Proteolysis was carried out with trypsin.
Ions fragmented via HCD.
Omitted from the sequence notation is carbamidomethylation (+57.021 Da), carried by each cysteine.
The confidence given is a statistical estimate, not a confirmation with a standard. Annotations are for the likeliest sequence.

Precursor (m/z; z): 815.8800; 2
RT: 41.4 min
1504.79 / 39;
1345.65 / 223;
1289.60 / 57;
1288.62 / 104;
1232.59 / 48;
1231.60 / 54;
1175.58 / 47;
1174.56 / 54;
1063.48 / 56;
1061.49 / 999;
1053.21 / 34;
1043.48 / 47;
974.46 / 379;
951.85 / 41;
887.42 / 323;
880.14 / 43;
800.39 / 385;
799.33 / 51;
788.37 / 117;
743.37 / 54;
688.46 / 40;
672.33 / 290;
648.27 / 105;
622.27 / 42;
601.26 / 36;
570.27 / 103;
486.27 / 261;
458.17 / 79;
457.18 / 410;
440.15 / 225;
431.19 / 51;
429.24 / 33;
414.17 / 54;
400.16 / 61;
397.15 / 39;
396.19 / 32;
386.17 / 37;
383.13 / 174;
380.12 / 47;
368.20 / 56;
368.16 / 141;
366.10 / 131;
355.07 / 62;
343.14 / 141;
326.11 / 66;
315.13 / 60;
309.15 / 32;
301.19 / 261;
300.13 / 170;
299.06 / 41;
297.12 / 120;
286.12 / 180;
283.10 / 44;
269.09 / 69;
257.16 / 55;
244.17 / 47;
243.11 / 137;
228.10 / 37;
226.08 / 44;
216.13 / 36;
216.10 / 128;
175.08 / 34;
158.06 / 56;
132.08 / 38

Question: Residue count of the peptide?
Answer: Its length is 18 residues.

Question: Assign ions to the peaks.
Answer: y2 (244.17); y3 (301.19); y4 (429.24); y5 (486.27); y7 (672.33); y8 (743.37); y9 (800.39); y10 (887.42); y11 (974.46); y12 (1061.49); y13 (1174.56); y14 (1231.60); y15 (1288.62); y16 (1345.65); b1 (158.06); b2 (286.12); b3 (343.14); b4 (400.16); b5 (457.18); b6 (570.27); y12-H2O (1043.48); b2-NH3 (269.09); b3-NH3 (326.11); b4-NH3 (383.13); b5-NH3 (440.15); internal SGA (216.10); internal QGG (243.11); internal EGQ-H2O (297.12); internal QGGG (300.13); internal EGQ (315.13)

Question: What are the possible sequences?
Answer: [+43.0058]-NQGGGLSSSGAGEGQGPK
Match probability: 90%

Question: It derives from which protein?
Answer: Bifunctional glutamate/proline--tRNA ligase (EPRS1, P07814), residues 992 to 1009.

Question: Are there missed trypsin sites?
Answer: Count: 0.

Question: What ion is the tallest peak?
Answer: mz=1061.49; ion=y12; description=the last 12 residues (SSSGAGEGQGPK), charge 1+